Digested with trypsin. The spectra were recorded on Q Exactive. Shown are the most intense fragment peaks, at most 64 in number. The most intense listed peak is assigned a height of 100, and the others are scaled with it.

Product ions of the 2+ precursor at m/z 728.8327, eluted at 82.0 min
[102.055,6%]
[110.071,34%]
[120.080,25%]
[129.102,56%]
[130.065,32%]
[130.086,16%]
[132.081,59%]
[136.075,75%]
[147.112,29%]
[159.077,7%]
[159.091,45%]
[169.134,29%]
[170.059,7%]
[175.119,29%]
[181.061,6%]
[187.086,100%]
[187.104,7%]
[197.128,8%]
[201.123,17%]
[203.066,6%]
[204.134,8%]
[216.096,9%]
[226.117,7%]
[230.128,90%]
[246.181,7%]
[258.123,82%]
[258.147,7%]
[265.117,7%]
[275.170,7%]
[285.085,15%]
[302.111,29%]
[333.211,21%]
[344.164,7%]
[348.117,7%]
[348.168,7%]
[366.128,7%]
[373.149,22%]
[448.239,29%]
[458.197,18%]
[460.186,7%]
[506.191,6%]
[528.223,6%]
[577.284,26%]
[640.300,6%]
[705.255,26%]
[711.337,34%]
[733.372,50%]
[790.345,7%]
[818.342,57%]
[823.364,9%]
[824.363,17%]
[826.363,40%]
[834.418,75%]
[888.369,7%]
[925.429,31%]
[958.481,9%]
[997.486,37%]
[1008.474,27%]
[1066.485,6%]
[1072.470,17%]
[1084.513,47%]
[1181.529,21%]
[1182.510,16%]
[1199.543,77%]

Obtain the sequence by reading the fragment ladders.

For the precursor at m/z 728.8327 in charge state 2+, the neutral mass is 1455.651 Da.

The y ions, taken from the C-terminus, build up from water plus a proton (19.018):
y1 147.112: +128.094 = K
y2 246.181: +99.069 = V
y3 333.211: +87.030 = S
y4 448.239: +115.028 = D
y5 577.284: +129.045 = E
y? 733.372: +156.088 = a gap that fits R, or G + V (order open)
y? 834.418: +101.046 = T
y? 997.486: +163.068 = Y
y? 1084.513: +87.027 = S
y? 1199.543: +115.030 = D
Whole peptide (MH+) minus the last y ion: 257.12 = a gap that fits A + W, or E + Q (order open)

b ladder, starting at 1.007 for a proton, read from the N-terminus:
b2 258.123: +257.116 = a gap that fits A + W, or E + Q (order open)
b3 373.149: +115.026 = D
b4 460.186: +87.037 = S

Partial sequence: {257.116}DSYT{156.088}EDSVK.

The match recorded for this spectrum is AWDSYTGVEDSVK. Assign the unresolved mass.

257.116 = AW (calculated 257.116)
156.088 = GV (calculated 156.090)
The peptide's calculated mass is 1455.652 Da.

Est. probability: 0.99
Peak annotations: immonium E = 102.06; y1-H2O = 129.10; y1-NH3 = 130.09; immonium Y = 136.08; y1 = 147.11; TG internal = 159.08; immonium W = 159.09; DS internal = 203.07; a2 = 230.13; y2 = 246.18; b2 = 258.12; YT internal = 265.12; WD internal = 302.11; y3 = 333.21; DSY-H2O internal = 348.12; DSY internal = 366.13; b3 = 373.15; y4 = 448.24; b4 = 460.19; y5 = 577.28; y7 = 733.37; y8 = 834.42; y9 = 997.49; y10 = 1084.51; y11-H2O = 1181.53; y11-NH3 = 1182.51; y11 = 1199.54